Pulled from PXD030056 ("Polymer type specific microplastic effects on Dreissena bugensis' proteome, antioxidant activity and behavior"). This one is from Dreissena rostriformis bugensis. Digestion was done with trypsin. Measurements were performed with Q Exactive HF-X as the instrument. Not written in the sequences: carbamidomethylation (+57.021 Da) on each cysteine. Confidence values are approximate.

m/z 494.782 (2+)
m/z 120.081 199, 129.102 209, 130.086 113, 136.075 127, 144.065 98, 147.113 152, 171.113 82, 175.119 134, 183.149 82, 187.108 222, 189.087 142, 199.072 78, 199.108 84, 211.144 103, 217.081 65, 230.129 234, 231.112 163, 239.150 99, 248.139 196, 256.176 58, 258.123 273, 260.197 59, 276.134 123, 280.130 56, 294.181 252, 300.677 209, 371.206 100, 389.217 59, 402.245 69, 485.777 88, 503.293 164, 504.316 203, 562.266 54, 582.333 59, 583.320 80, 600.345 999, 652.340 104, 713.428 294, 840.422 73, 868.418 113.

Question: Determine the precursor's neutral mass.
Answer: (m/z − 1.00728) × 2 = 987.549 Da.

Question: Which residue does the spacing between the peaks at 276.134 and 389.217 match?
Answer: Gap of 113.083 observed, consistent with residue mass 113.084 for leucine or isoleucine (L/I).

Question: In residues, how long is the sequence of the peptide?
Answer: Residues: 8.

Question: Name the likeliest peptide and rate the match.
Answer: QFLPTLNR
Confidence: 0.99
Close rivals: none close

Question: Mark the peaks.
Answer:
600.345,y5
713.428,y6
258.123,b2-H2O
300.677,y5 2+
120.081,Imm-F
248.139,a2
503.293,y4
175.119,y1
276.134,b2
211.144,int(LP)
371.206,b3-H2O
485.777,precursor-H2O 2+
199.108,int(PT)
171.113,int(PT-CO)
183.149,int(LP-CO)
583.320,y5-NH3
402.245,y3
389.217,b3
582.333,y5-H2O

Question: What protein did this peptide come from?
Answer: Importin subunit alpha (DPMN_054763, A0A9D4HRV9, Dreissena polymorpha), residues 228 to 235; number of other genes with the same peptide: 1.